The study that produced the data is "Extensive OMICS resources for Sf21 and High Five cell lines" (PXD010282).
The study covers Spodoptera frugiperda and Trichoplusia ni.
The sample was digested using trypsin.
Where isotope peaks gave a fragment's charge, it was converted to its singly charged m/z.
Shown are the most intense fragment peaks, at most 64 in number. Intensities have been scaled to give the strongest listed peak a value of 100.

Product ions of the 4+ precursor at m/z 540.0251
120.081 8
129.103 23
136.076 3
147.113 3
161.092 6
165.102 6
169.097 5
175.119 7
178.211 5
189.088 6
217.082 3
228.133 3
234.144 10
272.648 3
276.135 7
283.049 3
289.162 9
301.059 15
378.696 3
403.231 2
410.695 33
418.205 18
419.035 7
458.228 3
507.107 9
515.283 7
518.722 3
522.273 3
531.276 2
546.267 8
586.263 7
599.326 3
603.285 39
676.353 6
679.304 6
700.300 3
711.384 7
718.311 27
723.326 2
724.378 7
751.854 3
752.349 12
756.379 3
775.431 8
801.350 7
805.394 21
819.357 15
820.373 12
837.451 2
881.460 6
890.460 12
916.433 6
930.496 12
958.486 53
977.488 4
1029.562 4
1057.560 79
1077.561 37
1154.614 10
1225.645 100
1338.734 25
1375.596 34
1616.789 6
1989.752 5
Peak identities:
175.119,y1+
289.162,y2+
418.205,y3+
546.267,y4+
603.285,y5+
718.311,y6+
819.357,y7+
531.276,y15+++
724.378,b7+
958.486,b9+
1057.560,b10+
1154.614,b11+
1225.645,b12+
1338.734,b13+
586.263,y5-NH3+
700.300,y6-H2O+
801.350,y7-H2O+
711.384,b14-H2O++
930.496,a9+
1029.562,a10+
169.097,internal PA
189.088,internal TD-CO
217.082,internal TD
Hits:
1. TPRPNASPHVPAITDGQENR (prob. 0.99)
Precursor mass error: -0.5 ppm
Bonds covered: 13 of 19
From protein: dynamin GTPase (LOC113508433, A0A7E5X4D3)
Position in protein: 530-549
Protein's organism: Trichoplusia ni
Observed mass: 2156.071 Da
Stretches of unproven order: T1-N5, A6-S7, P8-H9